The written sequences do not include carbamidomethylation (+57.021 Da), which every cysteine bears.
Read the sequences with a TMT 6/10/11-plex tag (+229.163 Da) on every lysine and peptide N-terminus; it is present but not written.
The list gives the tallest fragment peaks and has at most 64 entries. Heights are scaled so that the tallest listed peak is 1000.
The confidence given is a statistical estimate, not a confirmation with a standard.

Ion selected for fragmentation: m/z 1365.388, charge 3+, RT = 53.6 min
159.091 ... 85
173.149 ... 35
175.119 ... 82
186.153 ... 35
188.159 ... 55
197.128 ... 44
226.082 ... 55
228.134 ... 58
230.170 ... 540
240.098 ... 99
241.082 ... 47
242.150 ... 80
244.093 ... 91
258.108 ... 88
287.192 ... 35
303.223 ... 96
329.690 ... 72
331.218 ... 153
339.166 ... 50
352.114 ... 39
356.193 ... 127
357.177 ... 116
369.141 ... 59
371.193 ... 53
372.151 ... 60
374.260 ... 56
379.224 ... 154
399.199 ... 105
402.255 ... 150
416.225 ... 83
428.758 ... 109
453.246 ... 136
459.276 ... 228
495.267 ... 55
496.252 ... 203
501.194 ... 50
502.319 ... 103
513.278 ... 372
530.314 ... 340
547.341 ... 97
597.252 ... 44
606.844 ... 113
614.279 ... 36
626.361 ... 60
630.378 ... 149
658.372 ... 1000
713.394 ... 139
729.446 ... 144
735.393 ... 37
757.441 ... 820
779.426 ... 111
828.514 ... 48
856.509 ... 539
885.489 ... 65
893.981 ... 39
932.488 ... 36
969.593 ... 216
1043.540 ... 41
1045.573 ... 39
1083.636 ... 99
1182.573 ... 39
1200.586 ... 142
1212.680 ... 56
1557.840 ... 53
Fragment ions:
y1: 175.119
y4: 416.225
y5: 513.278
y6: 626.361
y7: 713.394
y12: 1200.586
y13: 1557.840
y13(2+): 779.426
b1: 331.218
b2: 402.255
b3: 459.276
b4: 530.314
b5: 658.372
b6: 757.441
b7: 856.509
b8: 969.593
b9: 1083.636
b10: 1212.680
y4-NH3: 399.199
y5-H2O: 495.267
y5-NH3: 496.252
y12-H2O: 1182.573
a1: 303.223
a2: 374.260
a4: 502.319
a5: 630.378
a6: 729.446
a7: 828.514
int NE-H2O: 226.082
int QV: 228.134
int EQ-H2O: 240.098
int LQ: 242.150
int NE: 244.093
int EQ: 258.108
int PPGS: 339.166
int GAQV: 356.193
int LNE: 357.177
int QEL: 371.193
int NEQ: 372.151
int NEQE: 501.194
int PSDLDK: 885.489
imm W: 159.091
cleaved tag: 230.170
Hits:
1) TAGAQVVLNEQELQLWPSDLDKPSSSESLPPGSR (prob. 0.99)
Mods: only the fixed ones
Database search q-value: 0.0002
Taxon: Rattus norvegicus
Observed mass: 4093.142 Da
Order taken from the database: Q11-D21, P23-E27, P31-S33

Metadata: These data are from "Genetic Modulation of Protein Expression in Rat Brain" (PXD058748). Origin (species): Rattus norvegicus. The sample: material: whole brain. Peptides were generated by digestion with trypsin. The peptide ions were fragmented by HCD; the mass spectrometer was Orbitrap Fusion.